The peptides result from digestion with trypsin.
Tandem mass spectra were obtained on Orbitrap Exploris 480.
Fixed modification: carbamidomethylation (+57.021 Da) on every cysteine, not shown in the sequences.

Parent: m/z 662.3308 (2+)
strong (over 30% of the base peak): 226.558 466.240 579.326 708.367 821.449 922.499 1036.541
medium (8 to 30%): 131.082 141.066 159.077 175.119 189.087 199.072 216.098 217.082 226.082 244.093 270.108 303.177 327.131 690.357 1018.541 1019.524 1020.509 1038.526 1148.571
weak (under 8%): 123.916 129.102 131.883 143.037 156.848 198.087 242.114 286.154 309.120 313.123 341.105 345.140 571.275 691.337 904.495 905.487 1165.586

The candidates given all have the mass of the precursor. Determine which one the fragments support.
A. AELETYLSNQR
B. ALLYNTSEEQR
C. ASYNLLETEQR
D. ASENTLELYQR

Result: D, ASENTLELYQR.

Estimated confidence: 0.99
Peaks accounted for: 175.119 [y1 +R]; 303.177 [y2 +Q]; 466.240 [y3 +Y]; 579.326 [y4 +L]; 708.367 [y5 +E]; 821.449 [y6 +L]; 922.499 [y7 +T]; 1036.541 [y8 +N]; 1165.586 [y9 +E]; 159.077 [b2 +AS]; 286.154 [y2-NH3]; 690.357 [y5-H2O]; 691.337 [y5-NH3]; 904.495 [y7-H2O]; 1019.524 [y8-NH3]; 141.066 [b2-H2O]; 270.108 [b3-H2O]; 131.082 [a2]; 189.087 [int. SE-CO]; 198.087 [int. NT-H2O]; 199.072 [int. SE-H2O]; 216.098 [int. NT]; 217.082 [int. SE]; 226.082 [int. EN-H2O]; 244.093 [int. EN]; 327.131 [int. ENT-H2O]; 345.140 [int. ENT]